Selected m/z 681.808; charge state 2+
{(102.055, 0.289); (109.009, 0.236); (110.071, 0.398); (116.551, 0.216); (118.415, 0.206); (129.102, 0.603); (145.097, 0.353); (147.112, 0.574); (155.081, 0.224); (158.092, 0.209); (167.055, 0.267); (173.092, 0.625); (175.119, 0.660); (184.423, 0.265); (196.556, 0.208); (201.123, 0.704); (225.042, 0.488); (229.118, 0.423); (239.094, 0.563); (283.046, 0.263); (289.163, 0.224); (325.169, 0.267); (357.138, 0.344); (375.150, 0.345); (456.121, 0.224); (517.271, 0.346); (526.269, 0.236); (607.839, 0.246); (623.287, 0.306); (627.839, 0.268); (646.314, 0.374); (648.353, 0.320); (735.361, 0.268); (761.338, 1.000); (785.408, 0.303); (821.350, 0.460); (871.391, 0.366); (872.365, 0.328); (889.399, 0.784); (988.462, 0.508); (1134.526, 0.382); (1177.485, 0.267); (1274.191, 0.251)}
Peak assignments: y1 = 175.12 | y4 = 517.27 | y5 = 646.31 | y6 = 761.34 | y7 = 889.40 | y8 = 988.46 | b2 = 173.09 | b4 = 375.15 | y1-NH3 = 158.09 | y7-H2O = 871.39 | y7-NH3 = 872.37 | b2-H2O = 155.08 | b4-H2O = 357.14 | a2 = 145.10 | imm(E) = 102.06
Peptide: ATSDVQDEVQDR
How sure: 99%
Mods: none
Molecular formula: C53H87N17O25
Calculated monoisotopic mass: 1361.6059 Da
Bonds covered: 7 of 11
Protein: Pleckstrin homology domain containing, family A member 6 (plekha6, A0A671TV36)
Position in protein: 882-893
Species: Sparus aurata
Precursor neutral mass: 1361.601 Da
Order not shown by the fragments: A1-T2, S3-D4, V9-D11

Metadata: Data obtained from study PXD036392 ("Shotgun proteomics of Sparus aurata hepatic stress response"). Material from Sparus aurata was analysed. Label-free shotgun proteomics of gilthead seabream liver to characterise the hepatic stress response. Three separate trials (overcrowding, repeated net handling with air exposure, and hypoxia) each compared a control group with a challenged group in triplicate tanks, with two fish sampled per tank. The sample: material: liver; trial: overcrowding; time: 54 days. Enzyme: trypsin. MS used: Q Exactive.